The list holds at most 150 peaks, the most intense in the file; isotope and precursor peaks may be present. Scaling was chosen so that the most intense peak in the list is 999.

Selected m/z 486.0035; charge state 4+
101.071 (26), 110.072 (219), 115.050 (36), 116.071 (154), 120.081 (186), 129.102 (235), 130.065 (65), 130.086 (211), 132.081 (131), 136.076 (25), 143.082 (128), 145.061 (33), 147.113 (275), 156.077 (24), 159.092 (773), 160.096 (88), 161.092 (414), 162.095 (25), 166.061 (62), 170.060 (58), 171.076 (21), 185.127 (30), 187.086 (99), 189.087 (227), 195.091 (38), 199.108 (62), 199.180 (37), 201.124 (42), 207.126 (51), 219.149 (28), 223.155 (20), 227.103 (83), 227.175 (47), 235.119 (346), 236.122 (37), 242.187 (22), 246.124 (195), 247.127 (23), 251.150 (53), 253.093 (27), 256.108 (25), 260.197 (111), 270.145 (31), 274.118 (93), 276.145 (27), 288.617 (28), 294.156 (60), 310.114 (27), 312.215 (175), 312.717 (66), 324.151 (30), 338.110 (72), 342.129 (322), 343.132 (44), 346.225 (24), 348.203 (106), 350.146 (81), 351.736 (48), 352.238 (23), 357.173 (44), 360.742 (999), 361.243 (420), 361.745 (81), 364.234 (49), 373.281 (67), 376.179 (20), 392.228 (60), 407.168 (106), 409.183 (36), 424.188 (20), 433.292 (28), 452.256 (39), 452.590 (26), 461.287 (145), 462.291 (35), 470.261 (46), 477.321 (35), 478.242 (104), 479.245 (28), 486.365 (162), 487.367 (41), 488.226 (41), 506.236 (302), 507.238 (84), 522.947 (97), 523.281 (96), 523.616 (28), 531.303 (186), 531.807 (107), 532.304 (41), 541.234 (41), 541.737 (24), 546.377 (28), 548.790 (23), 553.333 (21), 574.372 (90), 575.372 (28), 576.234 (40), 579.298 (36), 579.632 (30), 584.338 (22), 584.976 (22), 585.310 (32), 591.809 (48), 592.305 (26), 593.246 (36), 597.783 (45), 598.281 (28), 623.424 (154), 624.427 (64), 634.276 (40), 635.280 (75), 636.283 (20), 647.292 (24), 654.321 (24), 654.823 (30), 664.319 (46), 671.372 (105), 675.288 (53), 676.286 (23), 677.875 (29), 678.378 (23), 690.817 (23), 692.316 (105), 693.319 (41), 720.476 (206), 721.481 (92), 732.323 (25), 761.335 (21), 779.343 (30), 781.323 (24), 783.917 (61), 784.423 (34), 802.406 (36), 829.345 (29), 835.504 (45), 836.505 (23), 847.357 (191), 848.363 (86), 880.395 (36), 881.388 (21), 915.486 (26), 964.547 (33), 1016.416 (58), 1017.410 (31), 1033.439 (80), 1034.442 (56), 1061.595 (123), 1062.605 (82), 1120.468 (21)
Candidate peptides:
- TSWPDHGVPEDPHLLLK: secure, 99%
PTMs: none
Elemental formula: C89H133N23O26
Theoretical neutral mass: 1939.9792 Da
Intensity explained: 70%
Bonds covered: 12 of 16
Protein: Receptor-type tyrosine-protein phosphatase C (PTPRC, P08575)
Location: 817-833
Stretches of unproven order: T1-S2, P4-D5, H6-G7, H13-L14
Fragment annotation: 110.072: imm H | 129.102: y1-H2O | 130.086: y1-NH3 | 147.113: y1 | 159.092: imm W | 160.096: imm W 13C | 161.092: a2 | 162.095: a2 13C | 171.076: b2-H2O | 189.087: b2 | 199.108: int(PE-CO) | 199.180: int(LL-CO) | 207.126: int(PH-CO) | 223.155: int(HL-CO) | 227.103: int(PE) | 227.175: int(LL) | 235.119: int(PH) | 236.122: int(PH) 13C | 242.187: y2-H2O | 246.124: int(SW-CO) | 247.127: int(SW-CO) 13C | 251.150: int(HL) | 253.093: int(DH) | 256.108: int(SW-H2O) | 260.197: y2 | 274.118: int(SW) | 294.156: int(HGV) | 310.114: int(DHG) | 312.215: y5²⁺ | 312.717: y5²⁺ 13C | 342.129: int(PED) | 343.132: int(PED) 13C | 348.203: int(PHL) | 350.146: int(PDH) | 360.742: y6²⁺ | 361.243: y6²⁺ 13C | 361.745: y6²⁺ 13C2 | 364.234: int(HLL) | 373.281: y3 | 407.168: int(PDHG) | 409.183: int(DHGV) | 452.256: y12³⁺ | 452.590: y12³⁺ 13C | 461.287: int(PHLL) | 462.291: int(PHLL) 13C | 477.321: int(HLLL) | 506.236: int(PDHGV) | 507.238: int(PDHGV) 13C | 522.947: y14³⁺ | 523.281: y14³⁺ 13C | 523.616: y14³⁺ 13C2 | 531.303: y9²⁺ | 531.807: y9²⁺ 13C | 532.304: y9²⁺ 13C2 | 574.372: int(PHLLL) | 575.372: int(PHLLL) 13C | 584.976: y15³⁺ | 585.310: y15³⁺ 13C | 623.424: y5 | 624.427: y5 13C | 677.875: y12²⁺ | 678.378: y12²⁺ 13C | 720.476: y6 | 721.481: y6 13C | 781.323: b7 | 783.917: y14²⁺ | 784.423: y14²⁺ 13C | 835.504: y7 | 836.505: y7 13C | 880.395: b8 | 964.547: y8 | 1061.595: y9 | 1062.605: y9 13C

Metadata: The sample was taken from Homo sapiens. Sample details: material: formalin-fixed paraffin-embedded tumor tissue; clinical group: diffuse large B-cell lymphoma; mixed: patient tumor and super-SILAC cell line standard; extract: tryptic peptides, strong anion exchange fractionation. The peptide ions were fragmented by HCD.